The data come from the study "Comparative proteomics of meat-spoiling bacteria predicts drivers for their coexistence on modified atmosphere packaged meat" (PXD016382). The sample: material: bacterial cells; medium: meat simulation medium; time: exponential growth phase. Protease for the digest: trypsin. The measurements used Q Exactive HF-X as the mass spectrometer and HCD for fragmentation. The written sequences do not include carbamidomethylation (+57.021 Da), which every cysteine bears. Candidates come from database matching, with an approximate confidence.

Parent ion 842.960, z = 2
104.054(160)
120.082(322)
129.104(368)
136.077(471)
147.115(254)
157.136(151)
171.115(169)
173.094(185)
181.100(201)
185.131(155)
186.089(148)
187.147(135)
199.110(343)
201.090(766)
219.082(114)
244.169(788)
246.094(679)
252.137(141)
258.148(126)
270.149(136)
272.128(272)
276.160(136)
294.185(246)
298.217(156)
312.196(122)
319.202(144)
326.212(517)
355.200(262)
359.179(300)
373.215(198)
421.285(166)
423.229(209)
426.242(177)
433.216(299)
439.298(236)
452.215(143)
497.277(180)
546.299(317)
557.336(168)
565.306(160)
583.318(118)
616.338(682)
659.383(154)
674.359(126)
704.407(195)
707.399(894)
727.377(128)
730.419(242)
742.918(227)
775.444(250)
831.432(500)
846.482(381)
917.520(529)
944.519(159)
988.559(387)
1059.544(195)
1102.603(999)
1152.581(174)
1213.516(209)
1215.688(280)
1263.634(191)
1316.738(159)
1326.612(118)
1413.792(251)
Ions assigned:
- 147.115: y1 +K
- 244.169: y2 +P
- 373.215: y3 +E
- 557.336: y5 +AI
- 704.407: y6 +F
- 775.444: y7 +A
- 846.482: y8 +A
- 917.520: y9 +A
- 988.559: y10 +A
- 1102.603: y11 +N
- 1215.688: y12 +I
- 1316.738: y13 +T
- 1413.792: y14 +P
- 707.399: y14²⁺
- 742.918: y15²⁺ +A
- 201.090: b2 +AE
- 272.128: b3 +A
- 583.318: b6 +PTI
- 129.104: y1-H2O
- 355.200: y3-H2O
- 452.215: b5-H2O
- 565.306: b6-H2O
- 173.094: a2
- 157.136: internal AI-CO
- 171.115: internal PT-CO
- 181.100: internal PT-H2O
- 185.131: internal AI
- 186.089: internal NA
- 199.110: internal PT
- 252.137: internal APT-H2O
- 270.149: internal APT
- 294.185: internal PTI-H2O
- 312.196: internal PTI
- 426.242: internal PTIN
- 497.277: internal PTINA
- 120.082: Imm-F
Rank 1: AEAPTINAAAAFAIEPK
Match confidence: confident, 99%
Formula: C76H121N19O24; Theoretical neutral mass: 1683.8832 Da; Protein: serine-type D-Ala-D-Ala carboxypeptidase (RAK27_15080, A0AAW9K5Y1); Precursor neutral mass: 1683.905 Da; Termini: one end was not made by the enzyme; Residues the ladder does not order: A1-E2, A13-I14